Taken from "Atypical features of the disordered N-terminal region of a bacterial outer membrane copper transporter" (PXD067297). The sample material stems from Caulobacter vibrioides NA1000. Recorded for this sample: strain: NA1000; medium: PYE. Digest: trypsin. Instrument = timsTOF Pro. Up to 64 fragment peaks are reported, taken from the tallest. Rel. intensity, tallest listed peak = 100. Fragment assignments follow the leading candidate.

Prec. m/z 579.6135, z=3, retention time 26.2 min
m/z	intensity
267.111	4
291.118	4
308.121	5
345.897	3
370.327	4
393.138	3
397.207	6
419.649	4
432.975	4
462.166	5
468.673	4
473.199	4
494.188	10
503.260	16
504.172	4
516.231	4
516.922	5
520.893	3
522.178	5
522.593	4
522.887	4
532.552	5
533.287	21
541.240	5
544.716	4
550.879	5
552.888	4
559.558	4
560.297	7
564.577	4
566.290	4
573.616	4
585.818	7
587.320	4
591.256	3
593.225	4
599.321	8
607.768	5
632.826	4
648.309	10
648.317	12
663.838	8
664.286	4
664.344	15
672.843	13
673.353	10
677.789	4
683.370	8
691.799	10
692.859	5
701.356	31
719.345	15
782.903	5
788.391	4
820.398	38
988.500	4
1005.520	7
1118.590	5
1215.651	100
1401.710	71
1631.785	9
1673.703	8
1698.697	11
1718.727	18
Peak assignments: a3 = 308.12; b4 = 393.14; int. GEPI = 397.21; a5 = 494.19; y9++ = 503.26; b5-H2O = 504.17; b5 = 522.18; y5 = 533.29; p-H2O+++ = 573.62; y11-H2O++ = 599.32; y6 = 648.32; y12-H2O++ = 663.84; y12-NH3++ = 664.34; y12++ = 672.84; int. PIK(+57.02)TAD = 683.37; y13-NH3++ = 692.86; y13++ = 701.36; y7 = 719.35; y14++ = 782.90; y8 = 820.40; y9-NH3 = 988.50; y9 = 1005.52; y10 = 1118.59; y11 = 1215.65; y13 = 1401.71
What it could be: {"DGYGEPIK(+57.02)TADGGIMR": "90%"}
Chemical formula: C73H117N21O26S; Calculated monoisotopic mass: 1735.8199 Da; Error: -0.7 ppm; Cleavages seen: 10 of 15; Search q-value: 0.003; Observed mass: 1735.819 Da; Stretches of unproven order: D1-G2, G12-R16